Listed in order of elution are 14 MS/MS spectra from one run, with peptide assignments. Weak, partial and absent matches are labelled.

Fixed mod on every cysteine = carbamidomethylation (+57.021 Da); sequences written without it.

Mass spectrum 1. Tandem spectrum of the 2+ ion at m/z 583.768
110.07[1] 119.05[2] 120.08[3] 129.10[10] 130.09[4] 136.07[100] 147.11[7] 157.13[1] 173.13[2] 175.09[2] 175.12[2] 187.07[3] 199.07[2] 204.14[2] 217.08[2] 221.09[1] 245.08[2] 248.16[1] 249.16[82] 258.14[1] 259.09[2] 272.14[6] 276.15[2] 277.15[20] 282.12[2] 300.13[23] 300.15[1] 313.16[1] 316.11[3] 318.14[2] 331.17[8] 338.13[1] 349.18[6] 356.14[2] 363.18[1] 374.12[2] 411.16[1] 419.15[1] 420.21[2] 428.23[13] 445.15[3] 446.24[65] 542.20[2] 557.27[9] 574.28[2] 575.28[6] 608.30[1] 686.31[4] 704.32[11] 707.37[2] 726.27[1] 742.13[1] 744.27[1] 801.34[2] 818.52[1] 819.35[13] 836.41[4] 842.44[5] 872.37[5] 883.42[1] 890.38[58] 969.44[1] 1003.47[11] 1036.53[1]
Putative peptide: YLADEEPW(ox)K (more likely than not, 75%)
Fragment annotation: {"147.11": "y1+", "349.18": "y2+", "446.24": "y3+", "575.28": "y4+", "704.32": "y5+", "819.35": "y6+", "890.38": "y7+", "1003.47": "y8+", "277.15": "b2+", "129.10": "y1-H2O+", "130.09": "y1-NH3+", "331.17": "y2-H2O+", "428.23": "y3-H2O+", "557.27": "y4-H2O+", "686.31": "y5-H2O+", "801.34": "y6-H2O+", "872.37": "y7-H2O+", "249.16": "a2+", "187.07": "internal AD", "217.08": "internal DE-CO", "245.08": "internal DE", "259.09": "internal EE", "272.14": "internal PW(ox)-CO", "300.13": "internal PW(ox)", "300.15": "internal LAD", "316.11": "internal ADE", "338.13": "internal EEP-H2O", "356.14": "internal EEP", "374.12": "internal DEE", "445.15": "internal ADEE", "136.07": "imm. Y"}

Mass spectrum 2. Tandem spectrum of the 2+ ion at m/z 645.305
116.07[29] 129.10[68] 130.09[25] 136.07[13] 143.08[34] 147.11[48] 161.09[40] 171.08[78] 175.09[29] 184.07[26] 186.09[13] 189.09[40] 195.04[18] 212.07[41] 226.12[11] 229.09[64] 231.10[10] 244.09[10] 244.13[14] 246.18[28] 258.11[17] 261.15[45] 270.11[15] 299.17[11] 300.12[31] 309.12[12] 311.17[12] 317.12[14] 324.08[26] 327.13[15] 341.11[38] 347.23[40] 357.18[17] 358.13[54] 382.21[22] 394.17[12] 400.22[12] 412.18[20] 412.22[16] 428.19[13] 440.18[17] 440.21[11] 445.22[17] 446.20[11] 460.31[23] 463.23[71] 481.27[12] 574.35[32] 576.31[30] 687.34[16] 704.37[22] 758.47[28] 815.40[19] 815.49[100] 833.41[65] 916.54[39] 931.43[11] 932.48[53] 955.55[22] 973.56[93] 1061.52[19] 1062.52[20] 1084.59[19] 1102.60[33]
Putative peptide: NNEVEQIW(ox)NK (highly likely, 90%)
Elemental formula: C55H84N16O20
Theoretical neutral mass: 1288.6048 Da
Protein: Aminomethyltransferase (gcvT, A5FGS9)
Species: Flavobacterium johnsoniae
Fragment annotation: {"147.11": "y1+", "261.15": "y2+", "463.23": "y3+", "576.31": "y4+", "704.37": "y5+", "833.41": "y6+", "932.48": "y7+", "1061.52": "y8+", "229.09": "b2+", "358.13": "b3+", "129.10": "y1-H2O+", "130.09": "y1-NH3+", "244.13": "y2-NH3+", "445.22": "y3-H2O+", "446.20": "y3-NH3+", "687.34": "y5-NH3+", "815.40": "y6-H2O+", "212.07": "b2-NH3+", "341.11": "b3-NH3+", "440.18": "b4-NH3+", "357.18": "internal VEQ", "1062.52": "y8+ iso1"}

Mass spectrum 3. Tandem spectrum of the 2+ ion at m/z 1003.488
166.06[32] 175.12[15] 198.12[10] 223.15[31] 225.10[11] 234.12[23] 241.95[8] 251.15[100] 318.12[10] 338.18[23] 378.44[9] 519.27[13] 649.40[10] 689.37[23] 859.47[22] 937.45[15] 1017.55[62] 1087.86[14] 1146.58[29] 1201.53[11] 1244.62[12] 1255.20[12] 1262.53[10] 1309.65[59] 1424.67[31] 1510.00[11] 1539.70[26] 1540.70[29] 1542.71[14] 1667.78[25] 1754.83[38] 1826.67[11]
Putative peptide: LHSKDDYEGTGLGLALCR at M+1 (almost certain, 99%)
Elemental formula: C85H137N25O29S
Theoretical neutral mass: 2003.9735 Da
Protein: histidine kinase (Fjoh_4479, A5FBD1)
Species: Flavobacterium johnsoniae
Fragment annotation: {"175.12": "y1+", "519.27": "y4+", "689.37": "y6+", "859.47": "y8+", "1017.55": "y10+", "1146.58": "y11+", "1309.65": "y12+", "1424.67": "y13+", "1539.70": "y14+", "1667.78": "y15+", "1754.83": "y16+", "251.15": "b2+", "338.18": "b3+", "318.12": "y2-NH3+", "1540.70": "b15-NH3+", "223.15": "a2+", "225.10": "internal HS"}

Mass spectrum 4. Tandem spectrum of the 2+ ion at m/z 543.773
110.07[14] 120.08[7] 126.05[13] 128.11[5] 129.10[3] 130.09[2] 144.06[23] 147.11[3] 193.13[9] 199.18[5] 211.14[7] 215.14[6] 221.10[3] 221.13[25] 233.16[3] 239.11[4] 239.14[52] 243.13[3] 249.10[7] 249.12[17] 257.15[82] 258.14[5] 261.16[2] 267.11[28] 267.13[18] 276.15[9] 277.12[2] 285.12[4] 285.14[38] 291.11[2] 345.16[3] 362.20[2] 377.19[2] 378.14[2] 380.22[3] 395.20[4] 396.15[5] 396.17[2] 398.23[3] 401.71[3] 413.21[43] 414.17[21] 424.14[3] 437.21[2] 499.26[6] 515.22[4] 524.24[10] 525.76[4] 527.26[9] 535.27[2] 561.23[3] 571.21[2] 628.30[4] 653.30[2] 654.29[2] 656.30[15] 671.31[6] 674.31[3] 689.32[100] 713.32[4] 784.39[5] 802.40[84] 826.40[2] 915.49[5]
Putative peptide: (ac)-ELIFEHEK (highly likely, 85%)
Elemental formula: C50H75N11O16
Theoretical neutral mass: 1085.5393 Da
Protein: PAS/PAC sensor protein (Fjoh_2525, A5FGW8)
Species: Flavobacterium johnsoniae
Fragment annotation: {"147.11": "y1+", "276.15": "y2+", "413.21": "y3+", "689.32": "y5+", "345.16": "y5++", "802.40": "y6+", "401.71": "y6++", "915.49": "y7+", "285.14": "b2+", "398.23": "b3+", "129.10": "y1-H2O+", "130.09": "y1-NH3+", "258.14": "y2-H2O+", "395.20": "y3-H2O+", "524.24": "y4-H2O+", "671.31": "y5-H2O+", "784.39": "y6-H2O+", "267.13": "b2-H2O+", "380.22": "b3-H2O+", "144.06": "a1+", "257.15": "a2+", "233.16": "internal IF-CO", "239.11": "internal EH-CO", "249.10": "internal EH-H2O", "249.12": "internal FE-CO", "261.16": "internal IF", "267.11": "internal EH", "277.12": "internal FE", "378.14": "internal EHE-H2O", "396.15": "internal EHE", "396.17": "internal FEH-H2O", "414.17": "internal FEH", "527.26": "internal IFEH", "110.07": "imm. H", "120.08": "imm. F"}

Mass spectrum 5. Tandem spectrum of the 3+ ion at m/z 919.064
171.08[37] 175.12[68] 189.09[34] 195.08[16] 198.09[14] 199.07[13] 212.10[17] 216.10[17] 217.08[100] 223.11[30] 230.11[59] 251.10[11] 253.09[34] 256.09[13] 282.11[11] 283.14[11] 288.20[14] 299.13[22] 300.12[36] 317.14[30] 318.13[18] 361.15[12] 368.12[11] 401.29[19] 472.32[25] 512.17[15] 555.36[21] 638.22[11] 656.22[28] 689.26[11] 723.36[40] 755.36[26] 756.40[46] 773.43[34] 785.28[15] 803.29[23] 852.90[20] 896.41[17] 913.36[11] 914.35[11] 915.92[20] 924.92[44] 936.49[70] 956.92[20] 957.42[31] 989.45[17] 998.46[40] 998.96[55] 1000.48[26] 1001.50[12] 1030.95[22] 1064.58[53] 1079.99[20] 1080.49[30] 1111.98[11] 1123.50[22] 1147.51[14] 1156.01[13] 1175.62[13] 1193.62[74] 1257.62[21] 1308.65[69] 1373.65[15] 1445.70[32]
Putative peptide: TDTQSYFGSGSDHDEKYW(diox)M(ox)ALLR (highly likely, 85%)
Elemental formula: C119H171N31O43S
Theoretical neutral mass: 2754.1868 Da
Protein: DNA helicase RecQ (Fjoh_0281, A5FNA4)
Species: Flavobacterium johnsoniae
Fragment annotation: {"175.12": "y1+", "288.20": "y2+", "401.29": "y3+", "472.32": "y4+", "1000.48": "y7+", "1257.62": "y9+", "755.36": "y11++", "956.92": "y16++", "1111.98": "y18++", "217.08": "b2+", "318.13": "b3+", "555.36": "y5-CH4SO+", "773.43": "y6-CH4SO+", "936.49": "y7-CH4SO+", "1064.58": "y8-CH4SO+", "1193.62": "y9-CH4SO+", "1308.65": "y10-CH4SO+", "1445.70": "y11-CH4SO+", "723.36": "y11-CH4SO++", "924.92": "y16-CH4SO++", "1079.99": "y18-CH4SO++", "199.07": "b2-H2O+", "300.12": "b3-H2O+", "189.09": "a2+", "299.13": "internal TQS-H2O", "317.14": "internal TQS", "368.12": "internal DHD", "957.42": "y16++ iso1", "1080.49": "y18-CH4SO++ iso1"}

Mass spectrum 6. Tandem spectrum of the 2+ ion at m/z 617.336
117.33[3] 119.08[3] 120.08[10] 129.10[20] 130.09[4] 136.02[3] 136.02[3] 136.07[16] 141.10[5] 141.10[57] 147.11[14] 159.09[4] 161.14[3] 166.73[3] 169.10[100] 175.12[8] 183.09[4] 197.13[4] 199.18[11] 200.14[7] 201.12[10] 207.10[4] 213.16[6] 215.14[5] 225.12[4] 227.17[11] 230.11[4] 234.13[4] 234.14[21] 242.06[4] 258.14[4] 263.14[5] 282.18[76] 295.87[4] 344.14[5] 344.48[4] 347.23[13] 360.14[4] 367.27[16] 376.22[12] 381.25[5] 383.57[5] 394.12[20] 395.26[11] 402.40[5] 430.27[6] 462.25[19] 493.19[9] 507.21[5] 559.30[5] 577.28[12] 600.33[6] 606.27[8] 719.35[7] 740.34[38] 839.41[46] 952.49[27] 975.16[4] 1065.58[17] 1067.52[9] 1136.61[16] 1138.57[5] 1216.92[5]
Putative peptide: PALIVYDDLSK (almost certain, 99%)
Elemental formula: C57H92N12O18
Theoretical neutral mass: 1232.6653 Da
Protein: ATP synthase subunit alpha (atpA, A5FL34)
Species: Flavobacterium johnsoniae
Fragment annotation: {"147.11": "y1+", "234.14": "y2+", "347.23": "y3+", "462.25": "y4+", "577.28": "y5+", "740.34": "y6+", "839.41": "y7+", "952.49": "y8+", "1065.58": "y9+", "1136.61": "y10+", "169.10": "b2+", "282.18": "b3+", "395.26": "b4+", "129.10": "y1-H2O+", "130.09": "y1-NH3+", "141.10": "a2+", "367.27": "a4+", "199.18": "internal LI-CO", "201.12": "internal LS", "213.16": "internal IV", "227.17": "internal LI", "263.14": "internal VY", "344.14": "internal DDL", "376.22": "internal IVY", "394.12": "internal YDD", "493.19": "internal VYDD", "507.21": "internal YDDL", "136.07": "imm. Y"}

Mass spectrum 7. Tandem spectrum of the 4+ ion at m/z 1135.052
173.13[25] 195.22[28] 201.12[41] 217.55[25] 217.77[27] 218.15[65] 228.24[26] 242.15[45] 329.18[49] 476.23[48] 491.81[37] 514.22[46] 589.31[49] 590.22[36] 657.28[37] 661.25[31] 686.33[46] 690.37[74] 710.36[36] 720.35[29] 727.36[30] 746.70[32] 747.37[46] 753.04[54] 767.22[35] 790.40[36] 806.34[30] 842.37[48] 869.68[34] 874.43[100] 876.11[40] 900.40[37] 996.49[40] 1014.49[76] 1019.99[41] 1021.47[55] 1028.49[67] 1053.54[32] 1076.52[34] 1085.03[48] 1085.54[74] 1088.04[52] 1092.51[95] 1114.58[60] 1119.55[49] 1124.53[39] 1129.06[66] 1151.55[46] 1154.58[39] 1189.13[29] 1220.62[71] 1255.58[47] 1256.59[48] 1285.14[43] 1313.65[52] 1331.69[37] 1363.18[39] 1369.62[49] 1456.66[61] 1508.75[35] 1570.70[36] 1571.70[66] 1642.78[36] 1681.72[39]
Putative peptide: LADVYTQTIQFVTQMNN(deam)TTSLKDLCALVAEGTREITGYDR (less likely, 25%); else LADVYTQTIQFVTQMN(deam)NTTSLKDLCALVAEGTREITGYDR (less likely, 20%); else LADVYTQTIQFVTQ(deam)MNNTTSLKDLCALVAEGTREITGYDR (less likely, 5%)
Fragment annotation for the first candidate: {"790.40": "y14++", "1019.99": "y18++", "1285.14": "y23++", "874.43": "b8-H2O+"}

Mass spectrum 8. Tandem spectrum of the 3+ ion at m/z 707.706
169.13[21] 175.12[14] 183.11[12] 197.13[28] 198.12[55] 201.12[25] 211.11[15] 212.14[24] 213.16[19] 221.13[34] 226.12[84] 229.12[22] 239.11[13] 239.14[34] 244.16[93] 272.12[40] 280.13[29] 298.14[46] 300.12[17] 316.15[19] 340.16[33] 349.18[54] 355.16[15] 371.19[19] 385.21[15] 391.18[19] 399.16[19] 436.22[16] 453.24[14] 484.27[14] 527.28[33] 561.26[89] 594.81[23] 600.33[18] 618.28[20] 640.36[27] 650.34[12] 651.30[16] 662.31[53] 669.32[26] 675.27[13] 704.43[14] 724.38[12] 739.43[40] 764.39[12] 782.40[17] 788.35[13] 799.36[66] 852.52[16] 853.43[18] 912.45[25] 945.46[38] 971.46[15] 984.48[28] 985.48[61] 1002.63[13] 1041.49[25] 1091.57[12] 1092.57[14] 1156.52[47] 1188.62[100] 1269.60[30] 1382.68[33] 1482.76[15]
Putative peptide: (+26)-TKDGVIVLIDEIHTPDSSR (highly likely, 85%)
Theoretical neutral mass: 2120.1113 Da
Protein: Phosphoribosylaminoimidazole-succinocarboxamide synthase (purC, A5FGB9)
Species: Flavobacterium johnsoniae
Fragment annotation: {"175.12": "y1+", "349.18": "y3+", "561.26": "y5+", "662.31": "y6+", "799.36": "y7+", "912.45": "y8+", "1041.49": "y9+", "1156.52": "y10+", "1269.60": "y11+", "1382.68": "y12+", "371.19": "b3+", "527.28": "b5+", "640.36": "b6+", "739.43": "b7+", "852.52": "b8+", "391.18": "y7-H2O++", "239.14": "b2-NH3+", "272.12": "internal DGV", "300.12": "internal PDS", "385.21": "internal DGVI"}

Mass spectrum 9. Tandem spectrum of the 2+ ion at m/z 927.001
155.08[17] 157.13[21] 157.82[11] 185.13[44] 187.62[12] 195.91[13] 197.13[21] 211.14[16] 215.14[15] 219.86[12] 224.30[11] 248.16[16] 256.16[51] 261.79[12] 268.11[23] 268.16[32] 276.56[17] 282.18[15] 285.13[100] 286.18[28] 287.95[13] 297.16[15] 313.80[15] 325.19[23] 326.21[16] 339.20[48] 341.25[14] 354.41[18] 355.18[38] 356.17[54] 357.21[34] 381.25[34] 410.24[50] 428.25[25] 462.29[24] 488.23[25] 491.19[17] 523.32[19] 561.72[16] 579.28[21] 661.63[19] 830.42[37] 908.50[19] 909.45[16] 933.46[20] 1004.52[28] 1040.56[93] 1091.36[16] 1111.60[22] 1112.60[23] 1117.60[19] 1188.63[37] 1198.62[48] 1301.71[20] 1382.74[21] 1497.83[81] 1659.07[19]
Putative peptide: FHAPVIAIAGGLGSFE(me)PR (less likely, 35%)
Fragment annotation: {"1004.52": "y10+", "1117.60": "y11+", "1188.63": "y12+", "1301.71": "y13+", "1497.83": "y15+", "285.13": "b2+", "356.17": "b3+", "256.16": "internal AIA", "268.16": "internal APV", "381.25": "internal APVI"}

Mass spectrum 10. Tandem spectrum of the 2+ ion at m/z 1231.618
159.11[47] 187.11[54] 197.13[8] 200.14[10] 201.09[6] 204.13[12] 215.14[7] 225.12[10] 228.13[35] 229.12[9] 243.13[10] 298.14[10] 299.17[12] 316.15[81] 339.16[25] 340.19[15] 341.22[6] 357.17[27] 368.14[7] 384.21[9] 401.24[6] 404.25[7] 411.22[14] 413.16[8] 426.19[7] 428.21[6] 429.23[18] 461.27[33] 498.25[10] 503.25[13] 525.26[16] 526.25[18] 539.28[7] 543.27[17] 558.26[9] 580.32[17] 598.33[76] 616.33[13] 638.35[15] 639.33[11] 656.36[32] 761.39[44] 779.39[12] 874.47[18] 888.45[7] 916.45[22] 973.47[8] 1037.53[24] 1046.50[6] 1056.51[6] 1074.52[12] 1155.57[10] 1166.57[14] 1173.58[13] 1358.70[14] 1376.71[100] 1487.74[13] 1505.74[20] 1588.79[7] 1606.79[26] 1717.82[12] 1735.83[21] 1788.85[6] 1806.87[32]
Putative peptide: SVELNLAETEPLEYLYHGTVGK (almost certain, 99%)
Elemental formula: C111H172N26O37
Theoretical neutral mass: 2461.2377 Da
Protein: Probable RNA 2'-phosphotransferase (kptA, A5FLZ4)
Species: Flavobacterium johnsoniae
Cleavage: one end was not made by the enzyme
Fragment annotation: {"204.13": "y2+", "404.25": "y4+", "461.27": "y5+", "598.33": "y6+", "761.39": "y7+", "874.47": "y8+", "1037.53": "y9+", "1166.57": "y10+", "1376.71": "y12+", "1505.74": "y13+", "1606.79": "y14+", "1735.83": "y15+", "1806.87": "y16+", "187.11": "b2+", "316.15": "b3+", "429.23": "b4+", "543.27": "b5+", "656.36": "b6+", "580.32": "y6-H2O+", "1358.70": "y12-H2O+", "1487.74": "y13-H2O+", "1717.82": "y15-H2O+", "298.14": "b3-H2O+", "411.22": "b4-H2O+", "525.26": "b5-H2O+", "526.25": "b5-NH3+", "638.35": "b6-H2O+", "639.33": "b6-NH3+", "159.11": "a2+", "401.24": "a4+", "200.14": "internal LN-CO", "201.09": "internal AE", "215.14": "internal EL-CO", "225.12": "internal EL-H2O", "228.13": "internal LN", "229.12": "internal VE", "243.13": "internal EL", "299.17": "internal NLA", "339.16": "internal ELN-H2O", "340.19": "internal EPL", "341.22": "internal LNL", "357.17": "internal ELN", "428.21": "internal NLAE", "503.25": "internal PLEY", "616.33": "internal PLEYL", "779.39": "internal PLEYLY"}

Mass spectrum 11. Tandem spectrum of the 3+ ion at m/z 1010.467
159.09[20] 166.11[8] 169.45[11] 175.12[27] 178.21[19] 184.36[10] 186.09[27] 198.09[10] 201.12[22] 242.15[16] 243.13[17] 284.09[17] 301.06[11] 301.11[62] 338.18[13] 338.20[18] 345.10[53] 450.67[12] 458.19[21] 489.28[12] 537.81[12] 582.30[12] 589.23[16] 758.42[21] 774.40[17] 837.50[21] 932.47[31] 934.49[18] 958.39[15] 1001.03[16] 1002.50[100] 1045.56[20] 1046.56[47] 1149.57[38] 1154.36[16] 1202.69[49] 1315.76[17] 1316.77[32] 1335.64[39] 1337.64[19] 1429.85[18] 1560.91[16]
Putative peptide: GQDLWGVTDHEFGHIWFPMIVGSNER at M+2 (highly likely, 90%)
Elemental formula: C138H195N37O39S
Theoretical neutral mass: 3026.4134 Da
Protein: Aminopeptidase N-like protein peptidase family M1 (Fjoh_3437, A5FEB2)
Species: Flavobacterium johnsoniae
Fragment annotation: {"175.12": "y1+", "774.40": "y7+", "1002.50": "y9+", "1149.57": "y10+", "1335.64": "y11+", "186.09": "b2+", "301.11": "b3+", "284.09": "b3-NH3+", "159.09": "imm. W"}

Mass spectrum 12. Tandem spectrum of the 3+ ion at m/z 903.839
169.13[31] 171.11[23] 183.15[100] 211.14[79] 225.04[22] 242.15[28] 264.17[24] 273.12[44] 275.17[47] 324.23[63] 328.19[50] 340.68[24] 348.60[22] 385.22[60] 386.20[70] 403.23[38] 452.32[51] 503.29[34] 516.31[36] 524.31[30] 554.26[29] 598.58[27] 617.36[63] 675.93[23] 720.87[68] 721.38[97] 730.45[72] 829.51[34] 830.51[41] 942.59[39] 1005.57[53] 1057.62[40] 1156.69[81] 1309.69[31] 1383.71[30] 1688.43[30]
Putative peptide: PIIKPVDNQYSNAIVDLVLTIQQK (almost certain, 99%)
Elemental formula: C123H205N31O37
Theoretical neutral mass: 2708.5113 Da
Protein: GCN5-related N-acetyltransferase (Fjoh_4033, A5FCN2)
Species: Flavobacterium johnsoniae
Fragment annotation: {"275.17": "y2+", "403.23": "y3+", "516.31": "y4+", "617.36": "y5+", "730.45": "y6+", "829.51": "y7+", "942.59": "y8+", "1057.62": "y9+", "1156.69": "y10+", "211.14": "b2+", "324.23": "b3+", "452.32": "b4+", "1005.57": "b9+", "503.29": "b9++", "720.87": "b13++", "385.22": "y3-H2O+", "386.20": "y3-NH3+", "183.15": "a2+", "242.15": "internal IQ", "273.12": "internal SNA", "328.19": "internal IVD", "554.26": "internal PVDNQ", "721.38": "b13++ iso1"}

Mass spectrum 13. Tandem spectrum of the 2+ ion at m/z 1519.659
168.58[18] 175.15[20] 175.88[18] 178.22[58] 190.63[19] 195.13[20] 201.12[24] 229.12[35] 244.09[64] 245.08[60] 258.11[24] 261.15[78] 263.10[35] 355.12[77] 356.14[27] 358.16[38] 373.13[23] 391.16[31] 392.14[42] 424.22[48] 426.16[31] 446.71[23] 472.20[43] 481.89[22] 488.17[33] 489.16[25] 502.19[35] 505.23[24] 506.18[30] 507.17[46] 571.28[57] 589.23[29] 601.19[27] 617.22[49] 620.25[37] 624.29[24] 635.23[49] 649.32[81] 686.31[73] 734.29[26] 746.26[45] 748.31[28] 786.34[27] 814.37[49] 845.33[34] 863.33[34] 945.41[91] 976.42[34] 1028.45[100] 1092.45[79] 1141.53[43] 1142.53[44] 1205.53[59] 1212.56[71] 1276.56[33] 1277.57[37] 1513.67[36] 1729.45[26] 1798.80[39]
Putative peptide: VEQDFDEIAEGNIDWAIM(ox)MQDFYNK at M+1 (highly likely, 95%)
Elemental formula: C134H193N31O46S2
Theoretical neutral mass: 3036.3157 Da
Protein: DNA topoisomerase 1 (topA, A5FIU3)
Species: Flavobacterium johnsoniae
Fragment annotation: {"261.15": "y2+", "424.22": "y3+", "571.28": "y4+", "686.31": "y5+", "814.37": "y6+", "945.41": "y7+", "1092.45": "y8+", "1205.53": "y9+", "1276.56": "y10+", "229.12": "b2+", "472.20": "b4+", "734.29": "b6+", "863.33": "b7+", "976.42": "b8+", "1028.45": "y8-CH4SO+", "1141.53": "y9-CH4SO+", "1212.56": "y10-CH4SO+", "1513.67": "y12-CH4SO+", "845.33": "b7-H2O+", "201.12": "a2+", "258.11": "internal AEG", "358.16": "internal DEI", "391.16": "internal QDF", "392.14": "internal FDE", "426.16": "internal DFY", "505.23": "internal FDEI", "506.18": "internal QDFD", "507.17": "internal DFDE", "1142.53": "y9-CH4SO+ iso1", "1277.57": "y10+ iso1"}

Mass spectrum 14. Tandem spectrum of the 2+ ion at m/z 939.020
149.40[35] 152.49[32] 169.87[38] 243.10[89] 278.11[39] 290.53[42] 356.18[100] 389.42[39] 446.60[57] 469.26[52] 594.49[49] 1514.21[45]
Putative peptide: unknown

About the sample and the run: This sample is of Flavobacterium johnsoniae UW101 origin. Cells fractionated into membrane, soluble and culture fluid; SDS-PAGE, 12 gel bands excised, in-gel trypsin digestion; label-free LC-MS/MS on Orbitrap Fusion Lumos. Sample details: strain: UW101; material: soluble fraction; extract: SDS-PAGE gel bands, trypsin digest. The proteins had been digested by trypsin. Run on Orbitrap Fusion Lumos.